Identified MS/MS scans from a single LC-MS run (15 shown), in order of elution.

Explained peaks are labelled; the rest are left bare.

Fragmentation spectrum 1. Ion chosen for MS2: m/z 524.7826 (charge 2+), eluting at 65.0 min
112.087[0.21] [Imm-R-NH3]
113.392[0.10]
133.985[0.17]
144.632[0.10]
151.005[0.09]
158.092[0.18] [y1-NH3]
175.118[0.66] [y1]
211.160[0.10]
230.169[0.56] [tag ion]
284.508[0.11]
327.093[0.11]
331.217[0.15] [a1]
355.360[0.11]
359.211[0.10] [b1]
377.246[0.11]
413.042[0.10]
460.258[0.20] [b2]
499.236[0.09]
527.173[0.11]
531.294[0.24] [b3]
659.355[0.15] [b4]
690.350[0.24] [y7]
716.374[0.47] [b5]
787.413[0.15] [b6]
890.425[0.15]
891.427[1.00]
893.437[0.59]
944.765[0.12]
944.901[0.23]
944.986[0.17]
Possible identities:
* [+229.1629]-ETAQGASR, 0.99
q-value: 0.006
Residues whose order the peaks leave open: none

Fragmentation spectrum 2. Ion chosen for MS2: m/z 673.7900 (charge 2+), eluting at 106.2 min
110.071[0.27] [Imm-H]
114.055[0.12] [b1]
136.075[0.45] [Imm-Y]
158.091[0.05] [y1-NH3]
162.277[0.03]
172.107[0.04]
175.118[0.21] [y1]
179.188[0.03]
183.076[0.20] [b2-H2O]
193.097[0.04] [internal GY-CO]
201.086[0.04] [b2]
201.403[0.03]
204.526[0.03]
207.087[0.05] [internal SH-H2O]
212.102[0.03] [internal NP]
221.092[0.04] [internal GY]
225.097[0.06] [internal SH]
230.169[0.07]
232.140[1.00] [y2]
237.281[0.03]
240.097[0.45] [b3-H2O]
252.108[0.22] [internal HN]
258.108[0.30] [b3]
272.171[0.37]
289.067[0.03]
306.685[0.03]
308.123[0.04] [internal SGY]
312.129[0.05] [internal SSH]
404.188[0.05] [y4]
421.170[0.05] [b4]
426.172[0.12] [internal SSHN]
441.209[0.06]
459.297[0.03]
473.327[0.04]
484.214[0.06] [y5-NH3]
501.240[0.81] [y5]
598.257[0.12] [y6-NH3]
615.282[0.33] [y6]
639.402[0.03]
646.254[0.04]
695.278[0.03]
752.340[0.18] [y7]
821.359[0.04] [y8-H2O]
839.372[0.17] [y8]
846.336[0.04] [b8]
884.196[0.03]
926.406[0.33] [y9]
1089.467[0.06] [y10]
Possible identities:
* [+42.0106]-ASGYSSHNPGDGR, 0.99
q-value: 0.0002
Residues whose order the peaks leave open: G10-D11

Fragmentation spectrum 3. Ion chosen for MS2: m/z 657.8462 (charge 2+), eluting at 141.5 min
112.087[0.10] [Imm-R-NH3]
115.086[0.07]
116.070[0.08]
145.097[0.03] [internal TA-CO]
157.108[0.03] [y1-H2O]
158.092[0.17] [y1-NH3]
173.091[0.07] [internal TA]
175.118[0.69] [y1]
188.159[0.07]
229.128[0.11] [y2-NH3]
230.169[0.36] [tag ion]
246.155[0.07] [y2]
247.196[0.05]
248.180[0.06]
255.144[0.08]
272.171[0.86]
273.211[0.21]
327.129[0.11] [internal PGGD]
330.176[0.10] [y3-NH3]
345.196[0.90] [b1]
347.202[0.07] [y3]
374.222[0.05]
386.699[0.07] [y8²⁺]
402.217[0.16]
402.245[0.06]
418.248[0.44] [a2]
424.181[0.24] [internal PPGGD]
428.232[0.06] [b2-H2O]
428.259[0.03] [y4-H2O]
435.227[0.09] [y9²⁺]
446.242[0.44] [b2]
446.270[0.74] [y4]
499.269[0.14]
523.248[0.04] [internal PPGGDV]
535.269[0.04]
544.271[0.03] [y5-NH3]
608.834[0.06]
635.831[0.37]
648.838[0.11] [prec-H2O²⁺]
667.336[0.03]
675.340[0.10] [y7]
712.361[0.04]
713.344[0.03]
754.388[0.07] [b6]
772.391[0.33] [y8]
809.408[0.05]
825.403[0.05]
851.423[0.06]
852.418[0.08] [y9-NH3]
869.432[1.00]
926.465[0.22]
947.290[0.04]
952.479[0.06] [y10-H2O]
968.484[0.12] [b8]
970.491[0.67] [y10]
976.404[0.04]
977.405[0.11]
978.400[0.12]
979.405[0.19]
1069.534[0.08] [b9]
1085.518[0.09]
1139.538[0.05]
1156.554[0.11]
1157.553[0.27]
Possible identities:
* [+229.1629]-DTPPGGDVTAR, 0.99
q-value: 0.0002
Residues whose order the peaks leave open: none

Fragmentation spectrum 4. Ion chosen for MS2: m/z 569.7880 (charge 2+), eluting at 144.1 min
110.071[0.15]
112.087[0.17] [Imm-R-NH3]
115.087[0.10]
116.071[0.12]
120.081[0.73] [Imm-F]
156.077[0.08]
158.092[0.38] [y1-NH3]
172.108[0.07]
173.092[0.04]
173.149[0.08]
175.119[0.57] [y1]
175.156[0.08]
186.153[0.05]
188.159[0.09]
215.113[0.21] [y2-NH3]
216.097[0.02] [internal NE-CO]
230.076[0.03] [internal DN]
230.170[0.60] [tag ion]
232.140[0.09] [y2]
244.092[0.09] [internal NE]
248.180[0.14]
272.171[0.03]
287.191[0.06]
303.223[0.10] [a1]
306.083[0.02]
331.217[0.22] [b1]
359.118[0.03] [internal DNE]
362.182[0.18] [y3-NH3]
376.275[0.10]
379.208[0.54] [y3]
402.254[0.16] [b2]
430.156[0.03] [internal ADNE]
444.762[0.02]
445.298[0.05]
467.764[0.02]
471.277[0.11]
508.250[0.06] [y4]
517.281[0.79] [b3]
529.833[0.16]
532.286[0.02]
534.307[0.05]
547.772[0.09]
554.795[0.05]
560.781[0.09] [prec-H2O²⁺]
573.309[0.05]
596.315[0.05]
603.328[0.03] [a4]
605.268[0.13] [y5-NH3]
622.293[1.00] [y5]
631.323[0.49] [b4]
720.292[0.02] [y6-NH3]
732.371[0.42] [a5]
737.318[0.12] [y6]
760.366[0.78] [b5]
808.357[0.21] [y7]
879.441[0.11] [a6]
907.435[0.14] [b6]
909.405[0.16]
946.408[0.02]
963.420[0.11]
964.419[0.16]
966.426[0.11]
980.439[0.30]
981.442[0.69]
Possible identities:
* [+229.1629]-TADNEFGR, 0.99
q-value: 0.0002
Residues whose order the peaks leave open: none

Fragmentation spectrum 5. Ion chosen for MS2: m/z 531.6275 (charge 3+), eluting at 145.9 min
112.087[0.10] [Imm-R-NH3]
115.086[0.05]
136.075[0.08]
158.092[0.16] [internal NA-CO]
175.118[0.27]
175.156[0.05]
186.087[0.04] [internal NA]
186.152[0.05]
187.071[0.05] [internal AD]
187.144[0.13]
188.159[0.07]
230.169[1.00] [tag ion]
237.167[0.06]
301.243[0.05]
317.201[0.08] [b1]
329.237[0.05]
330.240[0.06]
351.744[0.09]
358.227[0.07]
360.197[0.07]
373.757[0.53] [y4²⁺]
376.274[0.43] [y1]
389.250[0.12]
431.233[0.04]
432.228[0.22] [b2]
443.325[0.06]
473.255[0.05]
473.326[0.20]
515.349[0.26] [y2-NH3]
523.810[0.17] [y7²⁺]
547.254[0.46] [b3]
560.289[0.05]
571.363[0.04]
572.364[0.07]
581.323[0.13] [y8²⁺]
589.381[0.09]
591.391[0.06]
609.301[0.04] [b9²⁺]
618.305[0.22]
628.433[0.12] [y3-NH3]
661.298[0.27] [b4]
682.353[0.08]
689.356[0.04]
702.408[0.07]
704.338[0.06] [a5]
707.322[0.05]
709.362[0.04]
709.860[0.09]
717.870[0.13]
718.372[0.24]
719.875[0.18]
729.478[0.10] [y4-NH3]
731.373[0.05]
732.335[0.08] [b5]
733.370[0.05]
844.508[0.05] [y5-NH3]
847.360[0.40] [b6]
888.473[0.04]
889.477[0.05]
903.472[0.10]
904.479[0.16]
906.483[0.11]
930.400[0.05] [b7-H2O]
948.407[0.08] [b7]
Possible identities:
* [+229.1629]-SDDNADTIRK[+229.1629], 0.99
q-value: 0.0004
Residues whose order the peaks leave open: I8-R9

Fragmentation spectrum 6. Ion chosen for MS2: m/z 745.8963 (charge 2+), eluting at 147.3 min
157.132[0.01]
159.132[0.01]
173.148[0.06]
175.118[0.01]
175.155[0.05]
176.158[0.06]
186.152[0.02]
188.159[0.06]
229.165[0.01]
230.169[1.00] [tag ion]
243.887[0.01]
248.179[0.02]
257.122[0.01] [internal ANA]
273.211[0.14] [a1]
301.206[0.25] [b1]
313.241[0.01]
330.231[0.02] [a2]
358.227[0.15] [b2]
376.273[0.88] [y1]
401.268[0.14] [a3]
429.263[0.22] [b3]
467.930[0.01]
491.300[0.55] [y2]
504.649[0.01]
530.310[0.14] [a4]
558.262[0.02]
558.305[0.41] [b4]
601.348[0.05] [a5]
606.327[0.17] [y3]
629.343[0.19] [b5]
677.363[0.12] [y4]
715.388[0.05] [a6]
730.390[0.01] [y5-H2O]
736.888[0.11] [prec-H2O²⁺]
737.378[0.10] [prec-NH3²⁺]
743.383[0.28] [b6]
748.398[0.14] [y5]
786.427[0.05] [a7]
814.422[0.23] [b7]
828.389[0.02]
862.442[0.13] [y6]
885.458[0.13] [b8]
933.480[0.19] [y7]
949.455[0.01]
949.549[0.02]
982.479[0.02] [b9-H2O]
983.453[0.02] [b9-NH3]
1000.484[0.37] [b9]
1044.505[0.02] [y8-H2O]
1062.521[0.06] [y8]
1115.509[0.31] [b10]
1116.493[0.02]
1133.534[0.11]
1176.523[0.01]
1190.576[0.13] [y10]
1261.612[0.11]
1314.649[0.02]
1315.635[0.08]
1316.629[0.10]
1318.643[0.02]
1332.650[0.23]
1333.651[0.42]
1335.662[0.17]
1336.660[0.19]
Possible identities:
* [+229.1629]-AGAEANAADDK[+229.1629], 0.99
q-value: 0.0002
Residues whose order the peaks leave open: none

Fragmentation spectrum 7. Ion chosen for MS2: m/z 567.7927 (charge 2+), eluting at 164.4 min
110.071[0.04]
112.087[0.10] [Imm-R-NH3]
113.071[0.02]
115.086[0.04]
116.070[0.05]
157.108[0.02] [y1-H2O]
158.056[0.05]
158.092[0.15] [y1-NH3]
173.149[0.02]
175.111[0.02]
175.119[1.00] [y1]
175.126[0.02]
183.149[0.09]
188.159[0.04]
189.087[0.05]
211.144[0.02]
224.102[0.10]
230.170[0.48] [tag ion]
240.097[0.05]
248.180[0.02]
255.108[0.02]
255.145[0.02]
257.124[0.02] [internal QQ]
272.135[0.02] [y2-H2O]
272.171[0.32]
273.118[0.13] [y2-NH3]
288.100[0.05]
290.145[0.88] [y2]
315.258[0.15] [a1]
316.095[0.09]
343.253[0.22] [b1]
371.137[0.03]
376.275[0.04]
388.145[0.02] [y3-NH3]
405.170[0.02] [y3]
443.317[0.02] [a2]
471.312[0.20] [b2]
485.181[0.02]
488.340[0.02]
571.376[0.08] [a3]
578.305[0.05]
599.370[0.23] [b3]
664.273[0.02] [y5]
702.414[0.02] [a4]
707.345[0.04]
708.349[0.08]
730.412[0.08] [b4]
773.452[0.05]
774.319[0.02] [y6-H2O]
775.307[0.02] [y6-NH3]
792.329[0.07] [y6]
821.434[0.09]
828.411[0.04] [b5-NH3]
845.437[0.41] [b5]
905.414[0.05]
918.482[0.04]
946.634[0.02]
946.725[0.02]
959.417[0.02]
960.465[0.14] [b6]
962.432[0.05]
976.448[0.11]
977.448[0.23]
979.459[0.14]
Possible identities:
* [+229.1629]-LQQMDDR, 0.99
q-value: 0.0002
Residues whose order the peaks leave open: none

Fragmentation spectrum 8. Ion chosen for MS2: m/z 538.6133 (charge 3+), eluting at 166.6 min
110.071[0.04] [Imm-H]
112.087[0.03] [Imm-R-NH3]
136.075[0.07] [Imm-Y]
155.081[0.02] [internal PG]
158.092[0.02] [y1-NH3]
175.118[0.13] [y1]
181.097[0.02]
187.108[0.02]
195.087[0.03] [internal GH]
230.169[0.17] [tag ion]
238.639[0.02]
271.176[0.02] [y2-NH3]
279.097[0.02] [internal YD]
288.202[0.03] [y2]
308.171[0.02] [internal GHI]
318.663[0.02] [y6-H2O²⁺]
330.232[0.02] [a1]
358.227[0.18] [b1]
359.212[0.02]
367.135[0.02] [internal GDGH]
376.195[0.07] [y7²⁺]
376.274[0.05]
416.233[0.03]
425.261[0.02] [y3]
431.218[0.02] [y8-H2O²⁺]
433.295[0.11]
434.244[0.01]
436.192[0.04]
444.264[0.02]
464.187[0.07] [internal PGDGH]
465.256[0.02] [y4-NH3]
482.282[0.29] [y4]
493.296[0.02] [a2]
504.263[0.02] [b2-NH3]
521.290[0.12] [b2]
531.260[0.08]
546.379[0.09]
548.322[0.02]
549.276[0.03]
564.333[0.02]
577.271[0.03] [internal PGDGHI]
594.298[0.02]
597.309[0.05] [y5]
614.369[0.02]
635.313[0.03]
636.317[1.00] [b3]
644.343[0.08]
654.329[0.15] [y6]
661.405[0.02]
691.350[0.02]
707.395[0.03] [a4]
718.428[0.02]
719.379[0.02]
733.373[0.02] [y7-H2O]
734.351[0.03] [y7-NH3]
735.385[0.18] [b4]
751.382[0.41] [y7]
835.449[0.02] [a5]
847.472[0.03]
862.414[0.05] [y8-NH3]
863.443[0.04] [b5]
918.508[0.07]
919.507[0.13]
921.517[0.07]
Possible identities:
* [+229.1629]-QYDVQPGDGHIR, 0.99
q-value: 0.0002
Residues whose order the peaks leave open: none

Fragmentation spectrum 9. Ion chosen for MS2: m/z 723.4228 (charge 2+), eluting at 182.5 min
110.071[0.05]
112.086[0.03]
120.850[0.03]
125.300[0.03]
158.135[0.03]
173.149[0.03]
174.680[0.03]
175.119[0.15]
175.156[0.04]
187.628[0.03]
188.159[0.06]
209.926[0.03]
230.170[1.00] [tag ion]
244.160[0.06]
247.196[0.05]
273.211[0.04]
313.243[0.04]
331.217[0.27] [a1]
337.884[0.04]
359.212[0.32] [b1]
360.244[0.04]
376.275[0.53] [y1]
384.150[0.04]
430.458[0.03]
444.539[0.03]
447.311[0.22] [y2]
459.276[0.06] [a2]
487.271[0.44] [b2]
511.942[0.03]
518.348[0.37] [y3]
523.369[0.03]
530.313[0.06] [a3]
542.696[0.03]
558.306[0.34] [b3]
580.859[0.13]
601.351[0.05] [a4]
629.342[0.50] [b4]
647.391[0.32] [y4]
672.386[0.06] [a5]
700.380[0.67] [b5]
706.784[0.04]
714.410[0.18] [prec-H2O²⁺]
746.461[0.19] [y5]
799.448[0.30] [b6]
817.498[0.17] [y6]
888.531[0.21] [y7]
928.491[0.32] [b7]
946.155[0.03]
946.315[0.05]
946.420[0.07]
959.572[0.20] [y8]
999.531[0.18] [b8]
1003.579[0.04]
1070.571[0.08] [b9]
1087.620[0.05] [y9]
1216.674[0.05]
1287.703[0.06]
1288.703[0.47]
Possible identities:
* [+229.1629]-EQAAAVEAAK[+229.1629], 0.99
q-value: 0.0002
Residues whose order the peaks leave open: none

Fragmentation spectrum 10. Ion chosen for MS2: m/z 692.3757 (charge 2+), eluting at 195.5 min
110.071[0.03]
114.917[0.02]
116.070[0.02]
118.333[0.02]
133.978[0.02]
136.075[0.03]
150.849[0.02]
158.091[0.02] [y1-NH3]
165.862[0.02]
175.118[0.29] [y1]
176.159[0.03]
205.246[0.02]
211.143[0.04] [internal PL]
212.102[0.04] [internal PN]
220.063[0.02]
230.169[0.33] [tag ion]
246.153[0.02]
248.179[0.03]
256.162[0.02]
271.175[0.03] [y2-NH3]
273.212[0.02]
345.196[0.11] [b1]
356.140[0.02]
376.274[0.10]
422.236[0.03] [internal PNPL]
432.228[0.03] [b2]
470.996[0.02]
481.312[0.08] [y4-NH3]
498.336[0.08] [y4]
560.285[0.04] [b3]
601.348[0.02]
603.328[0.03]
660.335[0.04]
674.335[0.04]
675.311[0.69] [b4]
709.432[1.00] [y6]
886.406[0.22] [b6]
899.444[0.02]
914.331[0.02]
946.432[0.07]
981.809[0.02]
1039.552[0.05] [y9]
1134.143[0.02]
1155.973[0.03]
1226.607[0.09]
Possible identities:
* [+229.1629]-DSQDPNPLIR, 0.98
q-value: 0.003
Residues whose order the peaks leave open: P5-N6, P7-I9

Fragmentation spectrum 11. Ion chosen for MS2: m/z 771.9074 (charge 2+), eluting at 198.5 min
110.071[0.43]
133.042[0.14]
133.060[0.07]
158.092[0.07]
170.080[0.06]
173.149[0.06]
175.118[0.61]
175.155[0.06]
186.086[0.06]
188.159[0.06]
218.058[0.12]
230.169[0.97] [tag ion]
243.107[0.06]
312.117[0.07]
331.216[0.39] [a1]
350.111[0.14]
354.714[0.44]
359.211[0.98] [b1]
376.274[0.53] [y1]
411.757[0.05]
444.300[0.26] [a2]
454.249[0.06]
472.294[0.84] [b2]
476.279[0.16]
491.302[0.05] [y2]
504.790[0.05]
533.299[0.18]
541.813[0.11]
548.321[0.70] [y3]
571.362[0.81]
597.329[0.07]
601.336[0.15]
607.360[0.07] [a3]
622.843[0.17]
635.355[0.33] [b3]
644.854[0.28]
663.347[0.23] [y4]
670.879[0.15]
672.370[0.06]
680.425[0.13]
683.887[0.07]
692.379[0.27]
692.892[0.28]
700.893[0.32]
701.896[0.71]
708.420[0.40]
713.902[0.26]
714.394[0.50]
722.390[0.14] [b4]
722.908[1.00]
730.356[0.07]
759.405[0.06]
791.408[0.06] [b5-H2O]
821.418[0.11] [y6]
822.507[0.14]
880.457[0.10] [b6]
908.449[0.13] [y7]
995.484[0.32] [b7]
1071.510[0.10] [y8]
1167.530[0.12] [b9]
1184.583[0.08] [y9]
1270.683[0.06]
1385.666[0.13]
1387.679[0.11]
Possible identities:
* [+229.1629]-ELYSSADGDK[+229.1629], 0.99
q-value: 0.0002
Residues whose order the peaks leave open: S5-A6

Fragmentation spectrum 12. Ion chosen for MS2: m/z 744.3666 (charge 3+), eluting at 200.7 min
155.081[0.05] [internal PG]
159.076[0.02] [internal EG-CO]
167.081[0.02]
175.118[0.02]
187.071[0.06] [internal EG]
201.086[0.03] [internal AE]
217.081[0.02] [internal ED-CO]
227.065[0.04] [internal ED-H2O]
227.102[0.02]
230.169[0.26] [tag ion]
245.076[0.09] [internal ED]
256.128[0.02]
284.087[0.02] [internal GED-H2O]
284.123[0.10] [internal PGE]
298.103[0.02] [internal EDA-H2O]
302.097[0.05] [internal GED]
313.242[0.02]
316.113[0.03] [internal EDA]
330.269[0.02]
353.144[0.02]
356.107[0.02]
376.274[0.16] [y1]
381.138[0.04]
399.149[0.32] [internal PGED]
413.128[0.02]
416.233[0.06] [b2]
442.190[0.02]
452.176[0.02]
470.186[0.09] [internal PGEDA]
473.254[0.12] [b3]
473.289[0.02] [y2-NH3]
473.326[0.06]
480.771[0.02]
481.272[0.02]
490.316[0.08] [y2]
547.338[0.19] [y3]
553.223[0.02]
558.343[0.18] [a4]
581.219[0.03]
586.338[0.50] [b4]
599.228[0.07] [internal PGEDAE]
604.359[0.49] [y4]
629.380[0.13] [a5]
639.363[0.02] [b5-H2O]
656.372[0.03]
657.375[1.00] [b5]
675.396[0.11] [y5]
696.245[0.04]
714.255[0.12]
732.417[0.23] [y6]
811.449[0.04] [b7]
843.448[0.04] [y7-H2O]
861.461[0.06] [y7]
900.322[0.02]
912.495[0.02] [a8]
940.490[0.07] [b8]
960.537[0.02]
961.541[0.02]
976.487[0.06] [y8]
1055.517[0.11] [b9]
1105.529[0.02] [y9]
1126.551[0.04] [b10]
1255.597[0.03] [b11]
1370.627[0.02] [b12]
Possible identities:
* [+229.1629]-GEGLAPGEDAEDEGAGGNK[+229.1629], 0.99
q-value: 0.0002
Residues whose order the peaks leave open: G1-E2, P6-G7

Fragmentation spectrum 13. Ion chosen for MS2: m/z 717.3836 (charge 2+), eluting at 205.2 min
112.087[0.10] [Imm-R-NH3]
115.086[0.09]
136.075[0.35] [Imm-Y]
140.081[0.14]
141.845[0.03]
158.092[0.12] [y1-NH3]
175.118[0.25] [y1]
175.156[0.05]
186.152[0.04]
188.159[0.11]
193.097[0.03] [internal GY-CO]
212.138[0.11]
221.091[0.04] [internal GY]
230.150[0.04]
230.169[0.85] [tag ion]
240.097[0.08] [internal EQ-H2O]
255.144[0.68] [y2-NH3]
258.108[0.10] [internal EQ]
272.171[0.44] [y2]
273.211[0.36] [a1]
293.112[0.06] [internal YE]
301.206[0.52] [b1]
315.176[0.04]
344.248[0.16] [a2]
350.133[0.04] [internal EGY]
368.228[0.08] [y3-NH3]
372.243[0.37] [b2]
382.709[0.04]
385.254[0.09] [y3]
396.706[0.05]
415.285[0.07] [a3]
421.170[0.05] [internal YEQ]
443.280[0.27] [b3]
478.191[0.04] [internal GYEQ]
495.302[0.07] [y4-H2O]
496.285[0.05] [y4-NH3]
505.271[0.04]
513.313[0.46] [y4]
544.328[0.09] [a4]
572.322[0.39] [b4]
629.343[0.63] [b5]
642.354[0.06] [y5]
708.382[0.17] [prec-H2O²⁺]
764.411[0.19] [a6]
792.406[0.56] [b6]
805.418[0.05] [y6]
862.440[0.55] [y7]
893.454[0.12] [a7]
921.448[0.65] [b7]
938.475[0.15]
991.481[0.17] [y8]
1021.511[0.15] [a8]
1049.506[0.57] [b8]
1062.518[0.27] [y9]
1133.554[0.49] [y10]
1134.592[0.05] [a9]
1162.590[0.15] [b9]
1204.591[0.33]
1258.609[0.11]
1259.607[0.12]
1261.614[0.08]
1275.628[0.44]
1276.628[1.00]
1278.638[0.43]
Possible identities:
* [+229.1629]-AAAEGYEQLPR, 0.99
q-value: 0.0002
Residues whose order the peaks leave open: none

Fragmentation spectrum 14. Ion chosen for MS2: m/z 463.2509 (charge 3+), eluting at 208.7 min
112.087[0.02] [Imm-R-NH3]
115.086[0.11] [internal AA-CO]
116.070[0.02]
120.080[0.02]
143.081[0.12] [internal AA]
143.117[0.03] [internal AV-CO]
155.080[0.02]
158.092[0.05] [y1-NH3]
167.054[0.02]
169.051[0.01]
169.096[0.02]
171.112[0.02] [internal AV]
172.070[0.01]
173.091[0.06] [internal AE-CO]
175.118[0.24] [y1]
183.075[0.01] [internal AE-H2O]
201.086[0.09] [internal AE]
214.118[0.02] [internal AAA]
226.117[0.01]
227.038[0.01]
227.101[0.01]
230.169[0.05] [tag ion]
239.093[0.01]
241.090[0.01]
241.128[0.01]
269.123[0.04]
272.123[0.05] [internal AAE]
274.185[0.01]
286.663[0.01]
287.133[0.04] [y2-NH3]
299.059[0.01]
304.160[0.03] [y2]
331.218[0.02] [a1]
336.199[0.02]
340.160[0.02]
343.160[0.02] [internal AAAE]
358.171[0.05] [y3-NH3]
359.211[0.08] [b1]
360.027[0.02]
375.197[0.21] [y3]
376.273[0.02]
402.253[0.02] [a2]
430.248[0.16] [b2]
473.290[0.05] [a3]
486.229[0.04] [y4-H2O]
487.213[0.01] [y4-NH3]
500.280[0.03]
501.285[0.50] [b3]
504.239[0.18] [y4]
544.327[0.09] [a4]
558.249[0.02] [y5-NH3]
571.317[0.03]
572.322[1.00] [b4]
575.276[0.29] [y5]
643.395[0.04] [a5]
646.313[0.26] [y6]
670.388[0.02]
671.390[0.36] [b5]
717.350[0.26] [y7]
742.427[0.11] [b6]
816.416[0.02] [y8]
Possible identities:
* [+229.1629]-EAAAVAAAEAER, 0.99
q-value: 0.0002
Residues whose order the peaks leave open: none

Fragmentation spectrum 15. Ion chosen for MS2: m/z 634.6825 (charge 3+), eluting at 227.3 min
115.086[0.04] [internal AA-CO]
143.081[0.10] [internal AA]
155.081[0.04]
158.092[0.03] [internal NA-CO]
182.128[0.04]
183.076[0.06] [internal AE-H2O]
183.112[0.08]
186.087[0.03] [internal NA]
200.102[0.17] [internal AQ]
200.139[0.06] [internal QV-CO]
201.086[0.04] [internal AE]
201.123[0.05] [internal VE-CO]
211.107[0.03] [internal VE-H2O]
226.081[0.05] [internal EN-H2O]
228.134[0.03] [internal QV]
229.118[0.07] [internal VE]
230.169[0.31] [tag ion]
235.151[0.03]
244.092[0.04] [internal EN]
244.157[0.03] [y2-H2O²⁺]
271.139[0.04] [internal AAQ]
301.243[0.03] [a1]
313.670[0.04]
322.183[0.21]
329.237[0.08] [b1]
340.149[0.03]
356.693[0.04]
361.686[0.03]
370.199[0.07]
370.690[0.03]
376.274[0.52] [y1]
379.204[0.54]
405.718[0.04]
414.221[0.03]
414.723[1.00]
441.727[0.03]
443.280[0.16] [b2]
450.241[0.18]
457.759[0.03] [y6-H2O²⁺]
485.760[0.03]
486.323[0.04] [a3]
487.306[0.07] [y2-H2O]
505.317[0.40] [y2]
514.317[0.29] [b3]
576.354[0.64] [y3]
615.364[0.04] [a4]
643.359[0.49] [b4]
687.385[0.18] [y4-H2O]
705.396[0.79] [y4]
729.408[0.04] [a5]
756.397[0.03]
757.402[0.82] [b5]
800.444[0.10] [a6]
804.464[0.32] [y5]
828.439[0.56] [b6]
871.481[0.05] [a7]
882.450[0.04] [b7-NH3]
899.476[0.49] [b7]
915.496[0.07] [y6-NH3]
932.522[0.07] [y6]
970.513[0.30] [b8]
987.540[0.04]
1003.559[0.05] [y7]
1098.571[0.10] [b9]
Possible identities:
* [+229.1629]-VNAENAAAQVEAEK[+229.1629], 0.99
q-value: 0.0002
Residues whose order the peaks leave open: none

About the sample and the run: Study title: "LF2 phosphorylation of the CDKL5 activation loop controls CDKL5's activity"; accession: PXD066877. The sample was sourced from Chlamydomonas reinhardtii. Recorded for this sample: method: TMT 6-plex, Q Exactive Plus. enzyme=trypsin. Ions fragmented via HCD.